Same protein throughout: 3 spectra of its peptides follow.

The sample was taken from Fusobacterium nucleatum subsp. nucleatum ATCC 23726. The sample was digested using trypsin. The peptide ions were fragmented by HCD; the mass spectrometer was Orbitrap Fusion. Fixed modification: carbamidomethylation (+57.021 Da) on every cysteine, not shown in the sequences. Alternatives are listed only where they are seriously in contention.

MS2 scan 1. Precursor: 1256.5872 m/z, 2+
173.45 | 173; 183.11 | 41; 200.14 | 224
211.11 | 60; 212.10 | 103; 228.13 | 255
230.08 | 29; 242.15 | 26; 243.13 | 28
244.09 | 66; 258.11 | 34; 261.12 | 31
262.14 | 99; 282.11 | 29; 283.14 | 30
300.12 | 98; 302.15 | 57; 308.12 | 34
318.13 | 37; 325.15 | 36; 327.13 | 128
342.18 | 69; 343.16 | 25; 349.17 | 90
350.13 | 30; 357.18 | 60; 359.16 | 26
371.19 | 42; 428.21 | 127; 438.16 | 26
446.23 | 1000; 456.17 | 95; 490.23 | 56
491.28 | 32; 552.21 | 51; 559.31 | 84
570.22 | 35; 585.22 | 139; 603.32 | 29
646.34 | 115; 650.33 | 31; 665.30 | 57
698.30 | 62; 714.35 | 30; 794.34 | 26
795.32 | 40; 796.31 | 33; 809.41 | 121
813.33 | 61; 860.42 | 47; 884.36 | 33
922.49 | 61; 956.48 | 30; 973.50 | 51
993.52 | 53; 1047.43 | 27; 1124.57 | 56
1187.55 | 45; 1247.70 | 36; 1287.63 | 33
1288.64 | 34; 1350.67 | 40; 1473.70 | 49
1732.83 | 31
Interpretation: NINPNDEEIDAYMALYSIPSDK [99%]
Ions assigned: [(446.23, "y4"), (228.13, "b2"), (200.14, "a2"), (585.22, "int PNDEE"), (327.13, "int PND"), (428.21, "y4-H2O"), (809.41, "y7"), (646.34, "y6"), (212.10, "int NP"), (262.14, "y2"), (300.12, "int PSD"), (456.17, "int PNDE"), (349.17, "y3"), (559.31, "y5"), (342.18, "b3"), (698.30, "int PNDEEI"), (922.49, "y8"), (211.11, "b2-NH3"), (1124.57, "y10"), (993.52, "y9"), (1473.70, "y13"), (325.15, "b3-NH3"), (1288.64, "y11 13C"), (1287.63, "y11"), (350.13, "int DAY"), (230.08, "int ND"), (282.11, "int PSD-H2O"), (243.13, "int EI")]

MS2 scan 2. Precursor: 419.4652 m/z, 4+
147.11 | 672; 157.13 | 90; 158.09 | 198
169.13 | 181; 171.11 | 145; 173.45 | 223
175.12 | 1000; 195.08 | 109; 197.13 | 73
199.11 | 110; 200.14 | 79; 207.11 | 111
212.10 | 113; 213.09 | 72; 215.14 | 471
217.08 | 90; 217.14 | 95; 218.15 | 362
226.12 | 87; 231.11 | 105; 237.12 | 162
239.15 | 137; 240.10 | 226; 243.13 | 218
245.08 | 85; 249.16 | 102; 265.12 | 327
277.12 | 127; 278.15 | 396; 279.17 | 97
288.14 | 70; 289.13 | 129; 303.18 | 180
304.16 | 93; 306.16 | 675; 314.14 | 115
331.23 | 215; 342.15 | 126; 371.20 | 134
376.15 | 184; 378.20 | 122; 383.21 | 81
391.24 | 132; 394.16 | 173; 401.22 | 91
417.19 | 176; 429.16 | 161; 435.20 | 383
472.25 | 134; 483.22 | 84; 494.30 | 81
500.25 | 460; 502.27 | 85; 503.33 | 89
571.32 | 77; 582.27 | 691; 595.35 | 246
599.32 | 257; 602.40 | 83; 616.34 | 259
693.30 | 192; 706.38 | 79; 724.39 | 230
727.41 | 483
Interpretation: VRDEVKPTDDELMK [99%]
Ions assigned: [(147.11, "y1"), (727.41, "b6"), (500.25, "b4"), (278.15, "y2"), (599.32, "b5"), (417.19, "y7-H2O²⁺"), (429.16, "int PTDD"), (239.15, "b2-NH3"), (371.20, "b3"), (472.25, "a4"), (391.24, "y3"), (314.14, "int PTD"), (502.27, "y4-H2O"), (483.22, "b4-NH3"), (571.32, "a5")]

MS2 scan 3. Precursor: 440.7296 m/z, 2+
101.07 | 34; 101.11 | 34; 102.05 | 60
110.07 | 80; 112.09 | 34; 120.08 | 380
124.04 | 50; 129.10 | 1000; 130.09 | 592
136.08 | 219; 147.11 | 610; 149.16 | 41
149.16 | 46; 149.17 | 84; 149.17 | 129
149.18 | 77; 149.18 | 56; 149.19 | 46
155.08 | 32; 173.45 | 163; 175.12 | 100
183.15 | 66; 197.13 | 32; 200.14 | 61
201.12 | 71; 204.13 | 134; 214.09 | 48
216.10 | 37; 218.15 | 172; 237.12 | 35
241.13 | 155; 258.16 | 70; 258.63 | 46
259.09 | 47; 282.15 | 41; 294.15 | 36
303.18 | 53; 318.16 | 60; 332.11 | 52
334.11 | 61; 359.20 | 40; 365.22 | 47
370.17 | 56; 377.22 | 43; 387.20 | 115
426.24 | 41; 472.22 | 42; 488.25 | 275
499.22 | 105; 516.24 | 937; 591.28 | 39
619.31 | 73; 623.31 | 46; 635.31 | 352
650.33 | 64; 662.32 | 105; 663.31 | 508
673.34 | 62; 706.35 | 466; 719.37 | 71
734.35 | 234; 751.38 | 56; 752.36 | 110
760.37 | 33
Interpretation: TREEFAK [99%]
Ions assigned: [(129.10, "y1-H2O"), (516.24, "b4"), (147.11, "y1"), (130.09, "y1-NH3"), (663.31, "b5"), (706.35, "a6"), (120.08, "imm(F)"), (635.31, "a5"), (488.25, "a4"), (734.35, "b6"), (218.15, "y2"), (241.13, "b2-NH3"), (387.20, "b3"), (499.22, "b4-NH3"), (201.12, "y2-NH3"), (258.16, "b2"), (200.14, "y2-H2O"), (102.05, "imm(E)"), (370.17, "b3-NH3"), (259.09, "int EE"), (365.22, "y3"), (623.31, "y5"), (258.63, "b4²⁺"), (359.20, "a3"), (112.09, "imm(R-NH3)"), (101.11, "imm(K)")]

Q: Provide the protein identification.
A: peptidylprolyl isomerase (HMPREF0397_0661, D5RBS6).

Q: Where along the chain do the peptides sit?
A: TREEFAK (152-158), NINPNDEEIDAYMALYSIPSDK (159-180), VRDEVKPTDDELMK (302-315).

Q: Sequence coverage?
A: 43 of its 563 residues (8%).